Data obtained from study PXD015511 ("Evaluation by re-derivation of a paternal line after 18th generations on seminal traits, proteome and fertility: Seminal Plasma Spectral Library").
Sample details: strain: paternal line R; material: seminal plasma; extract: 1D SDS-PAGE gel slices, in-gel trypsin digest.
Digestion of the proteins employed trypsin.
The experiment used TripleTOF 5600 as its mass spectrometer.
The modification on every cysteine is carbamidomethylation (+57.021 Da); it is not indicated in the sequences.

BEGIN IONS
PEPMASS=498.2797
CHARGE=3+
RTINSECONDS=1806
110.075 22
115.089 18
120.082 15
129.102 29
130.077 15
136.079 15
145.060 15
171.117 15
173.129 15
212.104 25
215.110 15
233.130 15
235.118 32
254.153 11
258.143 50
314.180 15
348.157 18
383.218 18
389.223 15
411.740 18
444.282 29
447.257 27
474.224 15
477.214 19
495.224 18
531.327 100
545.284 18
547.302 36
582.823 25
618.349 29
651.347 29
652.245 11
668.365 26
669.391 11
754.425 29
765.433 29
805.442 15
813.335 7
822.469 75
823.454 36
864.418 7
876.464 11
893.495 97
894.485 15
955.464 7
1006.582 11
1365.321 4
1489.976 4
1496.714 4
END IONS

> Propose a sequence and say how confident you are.
SGLAASLAGPHSIVGR (prob. 0.99)

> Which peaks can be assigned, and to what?
145.06 = b2+, 215.11 = y2-NH3+, 235.12 = int(PH), 258.14 = b3+, 314.18 = y3-NH3+, 383.22 = y7++, 411.74 = y8++, 447.26 = y9++, 531.33 = y5+, 547.30 = y11++, 582.82 = y12++, 618.35 = y13++, 651.35 = y6-NH3+, 765.43 = y7+, 805.44 = y8-NH3+, 822.47 = y8+, 876.46 = y9-NH3+, 893.50 = y9+, 1006.58 = y10+

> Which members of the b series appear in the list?
b2 and b3.

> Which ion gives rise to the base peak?
m/z 531.327 is labelled y5+, which refers to the last 5 residues (SIVGR), charge 1+.